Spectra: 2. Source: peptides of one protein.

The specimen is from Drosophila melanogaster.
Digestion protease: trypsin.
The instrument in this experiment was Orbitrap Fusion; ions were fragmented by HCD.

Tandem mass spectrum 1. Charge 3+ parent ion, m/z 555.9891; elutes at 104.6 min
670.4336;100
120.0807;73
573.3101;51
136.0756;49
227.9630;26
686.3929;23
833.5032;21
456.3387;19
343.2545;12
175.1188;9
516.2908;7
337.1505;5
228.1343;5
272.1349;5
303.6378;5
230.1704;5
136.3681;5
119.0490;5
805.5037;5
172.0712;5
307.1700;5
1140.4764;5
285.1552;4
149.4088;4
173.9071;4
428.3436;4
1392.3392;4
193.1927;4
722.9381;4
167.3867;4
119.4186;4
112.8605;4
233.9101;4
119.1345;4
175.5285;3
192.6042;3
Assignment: (+229.16)-ILVDYFIGNLNR (99%)
Identified fragments: 670.43 is b4, 120.08 is imm(F), 573.31 is y5, 136.08 is imm(Y), 686.39 is y6, 833.50 is b5, 456.34 is b2, 343.25 is b1, 175.12 is y1, 516.29 is y4, 228.13 is int. NL, 272.13 is y2-NH3, 230.17 is intact tag, 805.50 is a5, 172.07 is int. GN, 285.16 is int. IGN, 428.34 is a2

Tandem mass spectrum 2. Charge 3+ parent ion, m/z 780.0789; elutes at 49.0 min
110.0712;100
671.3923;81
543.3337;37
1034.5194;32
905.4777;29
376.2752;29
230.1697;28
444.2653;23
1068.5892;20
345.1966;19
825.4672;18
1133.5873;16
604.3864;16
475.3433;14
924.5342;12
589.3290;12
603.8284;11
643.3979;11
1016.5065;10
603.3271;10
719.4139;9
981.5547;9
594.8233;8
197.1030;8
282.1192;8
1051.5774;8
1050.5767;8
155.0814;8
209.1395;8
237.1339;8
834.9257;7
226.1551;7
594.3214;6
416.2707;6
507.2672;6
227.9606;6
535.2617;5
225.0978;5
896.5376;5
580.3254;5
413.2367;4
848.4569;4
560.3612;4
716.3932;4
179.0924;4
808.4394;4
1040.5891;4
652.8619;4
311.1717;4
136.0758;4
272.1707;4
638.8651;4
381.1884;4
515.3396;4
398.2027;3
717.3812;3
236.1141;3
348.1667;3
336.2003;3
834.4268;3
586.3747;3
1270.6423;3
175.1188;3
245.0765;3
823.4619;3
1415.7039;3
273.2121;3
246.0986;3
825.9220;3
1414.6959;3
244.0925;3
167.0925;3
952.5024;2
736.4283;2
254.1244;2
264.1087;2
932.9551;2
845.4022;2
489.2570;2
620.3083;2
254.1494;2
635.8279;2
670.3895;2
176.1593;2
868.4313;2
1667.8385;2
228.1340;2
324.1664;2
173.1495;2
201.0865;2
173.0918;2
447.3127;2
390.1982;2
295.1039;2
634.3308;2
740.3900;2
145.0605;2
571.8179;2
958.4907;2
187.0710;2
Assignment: (+229.16)-DVVQPGVGSHVEGEDEVK(+229.16) (99%)
Identified fragments: 110.07 is imm(H), 671.39 is b4, 543.33 is b3, 1034.52 is y7, 905.48 is y6, 376.28 is y1, 230.17 is intact tag, 444.27 is b2, 1068.59 is b9, 345.20 is b1, 825.47 is b6, 1133.59 is y8, 604.39 is y3, 475.34 is y2, 924.53 is b7, 603.83 is b10++ 13C, 643.40 is a4, 1016.51 is y7-H2O, 603.33 is b10++, 719.41 is y4, 981.55 is b8, 594.82 is b10-H2O++ 13C, 197.10 is int. SH-CO, 282.12 is int. GSH, 1051.58 is b9-H2O 13C, 1050.58 is b9-H2O, 155.08 is int. PG, 209.14 is int. HV-CO, 237.13 is int. HV, 594.32 is b10-H2O++, 416.27 is a2, 535.26 is int. PGVGSH, 225.10 is int. SH, 896.54 is a7, 848.46 is y5, 808.44 is b6-NH3, 1040.59 is a9, 652.86 is b11++, 311.17 is int. PGVG, 381.19 is int. VGSH, 515.34 is a3, 398.20 is int. PGVGS, 717.38 is b12++, 834.43 is y14++, 586.37 is y3-H2O, 1270.64 is y9, 245.08 is int. ED, 1415.70 is y11 13C, 1414.70 is y11, 264.11 is int. GSH-H2O, 254.15 is int. PGV, 635.83 is y9++, 1667.84 is y14, 228.13 is int. VQ, 324.17 is int. SHV, 145.06 is int. GS, 187.07 is int. EG

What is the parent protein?
Innexin inx2 (Inx2, Q9V427).

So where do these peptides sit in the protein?
DVVQPGVGSHVEGEDEVK (87-104), ILVDYFIGNLNR (161-172).

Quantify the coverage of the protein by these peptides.
30 of 367 residues covered (8%).